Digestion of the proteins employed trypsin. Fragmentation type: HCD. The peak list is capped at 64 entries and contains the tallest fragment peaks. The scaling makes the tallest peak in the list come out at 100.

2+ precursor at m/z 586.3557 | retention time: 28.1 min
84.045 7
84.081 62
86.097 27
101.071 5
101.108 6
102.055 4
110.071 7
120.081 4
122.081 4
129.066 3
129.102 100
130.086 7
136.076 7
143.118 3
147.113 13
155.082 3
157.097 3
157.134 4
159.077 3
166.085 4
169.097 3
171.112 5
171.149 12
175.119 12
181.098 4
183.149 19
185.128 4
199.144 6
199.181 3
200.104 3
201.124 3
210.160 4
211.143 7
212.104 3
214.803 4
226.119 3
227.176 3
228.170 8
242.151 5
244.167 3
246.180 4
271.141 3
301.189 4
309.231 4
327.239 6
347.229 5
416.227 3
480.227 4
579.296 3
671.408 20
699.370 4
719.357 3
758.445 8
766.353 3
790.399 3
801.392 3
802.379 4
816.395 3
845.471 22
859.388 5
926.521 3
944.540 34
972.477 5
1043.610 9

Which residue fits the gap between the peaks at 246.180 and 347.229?
Peak-to-peak difference 101.049; matches threonine (T), residue mass 101.048.

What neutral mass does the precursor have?
With 1.00728 as the proton mass, (m/z − 1.00728) × 2 = 1170.697 Da.

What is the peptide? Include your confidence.
KVVSSPGGLTVK [confident]

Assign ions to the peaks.
y1-H2O 129.102 | imm K-NH3 84.081 | y10 944.540 | imm L/I 86.097 | y9 845.471 | y7 671.408 | y1 147.113 | y11 1043.610 | b2 228.170 | y8 758.445 | y1-NH3 130.086 | b2-NH3 211.143 | a1 101.108 | b3 327.239 | y3 347.229 | b2-H2O 210.160 | y2 246.180 | b3-H2O 309.231 | internal PGG 212.104

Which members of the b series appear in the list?
b2 and b3.